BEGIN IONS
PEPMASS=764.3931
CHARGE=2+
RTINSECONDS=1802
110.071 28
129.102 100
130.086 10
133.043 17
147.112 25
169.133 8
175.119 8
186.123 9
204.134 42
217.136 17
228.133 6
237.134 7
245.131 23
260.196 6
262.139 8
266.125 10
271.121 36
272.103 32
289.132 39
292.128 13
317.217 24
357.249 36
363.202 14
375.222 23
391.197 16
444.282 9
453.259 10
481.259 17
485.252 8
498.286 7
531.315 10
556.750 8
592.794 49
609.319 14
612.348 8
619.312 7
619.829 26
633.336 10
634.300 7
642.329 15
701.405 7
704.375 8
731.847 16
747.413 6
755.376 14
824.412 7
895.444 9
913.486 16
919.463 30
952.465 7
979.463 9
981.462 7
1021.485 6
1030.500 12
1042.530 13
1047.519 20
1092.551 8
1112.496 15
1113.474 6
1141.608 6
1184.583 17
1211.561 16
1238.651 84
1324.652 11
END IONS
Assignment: MLVHQSQAGC[Carbamidomethyl]VIGK (very high)
Molecular formula: C64H110N20O19S2
Monoisotopic mass: 1526.7698 Da
Intensity explained: 52%
Bond coverage: 11 of 13
Labelled peaks: {"imm H": 110.071, "y_1-H2O": 129.102, "y_1-NH3": 130.086, "imm C(cam)": 133.043, "y_1": 147.112, "y_2-H2O": 186.123, "y_2": 204.134, "a_2": 217.136, "internal VH": 237.134, "b_2": 245.131, "internal HQ": 266.125, "y_3": 317.217, "b_4": 481.259, "b_10²⁺": 556.750, "y_11²⁺": 592.794, "b_5": 609.319, "y_6": 633.336, "y_12²⁺": 642.329, "y_7": 704.375, "b_7": 824.412, "b_8": 895.444, "y_9": 919.463, "b_9": 952.465, "y_10-NH3": 1030.500, "y_10": 1047.519, "b_10": 1112.496, "y_11": 1184.583, "b_11": 1211.561, "b_12": 1324.652}

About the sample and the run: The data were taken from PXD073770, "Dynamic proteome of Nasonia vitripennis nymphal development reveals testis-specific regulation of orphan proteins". The specimen is from Nasonia vitripennis. The proteins underwent trypsin digestion. Data were collected on Q Exactive HF.